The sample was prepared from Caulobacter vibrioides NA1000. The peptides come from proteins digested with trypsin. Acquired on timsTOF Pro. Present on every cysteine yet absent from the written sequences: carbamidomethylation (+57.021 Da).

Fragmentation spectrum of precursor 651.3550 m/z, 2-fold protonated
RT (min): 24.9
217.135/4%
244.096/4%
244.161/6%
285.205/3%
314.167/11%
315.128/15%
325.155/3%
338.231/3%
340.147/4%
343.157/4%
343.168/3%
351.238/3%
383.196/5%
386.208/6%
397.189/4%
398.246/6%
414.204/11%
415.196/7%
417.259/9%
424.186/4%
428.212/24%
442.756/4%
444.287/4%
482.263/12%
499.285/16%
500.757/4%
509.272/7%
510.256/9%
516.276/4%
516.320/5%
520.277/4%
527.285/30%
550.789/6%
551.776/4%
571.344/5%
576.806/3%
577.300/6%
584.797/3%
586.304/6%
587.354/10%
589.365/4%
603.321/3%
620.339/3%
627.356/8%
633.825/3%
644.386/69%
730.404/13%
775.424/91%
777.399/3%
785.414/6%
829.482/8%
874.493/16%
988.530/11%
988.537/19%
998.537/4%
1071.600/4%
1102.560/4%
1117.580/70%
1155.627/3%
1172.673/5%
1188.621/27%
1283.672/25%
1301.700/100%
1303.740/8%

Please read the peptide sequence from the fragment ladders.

Precursor: m/z 651.3550; charge: 2+; neutral mass: 1300.695 Da.

Beginning at water plus a proton (19.018), read the y ions from the C-terminus:
y 417.259: +398.241 = a gap of unknown composition
y 516.320: +99.061 = V
y 587.354: +71.034 = A
y 644.386: +57.032 = G
y 775.424: +131.038 = M
y 874.493: +99.069 = V
y 988.537: +114.044 = N
y 1117.580: +129.043 = E
y 1188.621: +71.041 = A
Step from the final y ion to the whole peptide (MH+): 113.08 = L/I

Series: b; read from: N-terminus; start: a proton (1.007):
b 314.167: +313.160 = a gap of unknown composition
b 428.212: +114.045 = N
b 527.285: +99.073 = V

Sequence with mass gaps: LAENVMGAV<gap 398.241>. Each L may be isoleucine.

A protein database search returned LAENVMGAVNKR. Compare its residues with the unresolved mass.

NKR accounts for the 398.241 gap (calc. 398.239).
The whole peptide comes to 1300.692 Da, against 1300.695 measured.

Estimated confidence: 99%
Assigned peaks: y3 (417.259), y4 (516.320), y5 (587.354), y6 (644.386), y7 (775.424), y8 (874.493), y9 (988.537), y10 (1117.580), y11 (1188.621), b3 (314.167), b4 (428.212), b5 (527.285), y2-H2O (285.205), y6-NH3 (627.356), y10-NH3²⁺ (550.789), y11-NH3²⁺ (586.304), b5-H2O (509.272), b5-NH3 (510.256), a5 (499.285), precursor (1301.700), AEN internal (315.128)
Probable co-eluting peptide: KTELVTIANSPK, charge 2, m/z 650.88; its peaks: y5 (516.276), b5 (571.344), y7 (730.404), y8 (829.482), y10 (1071.600)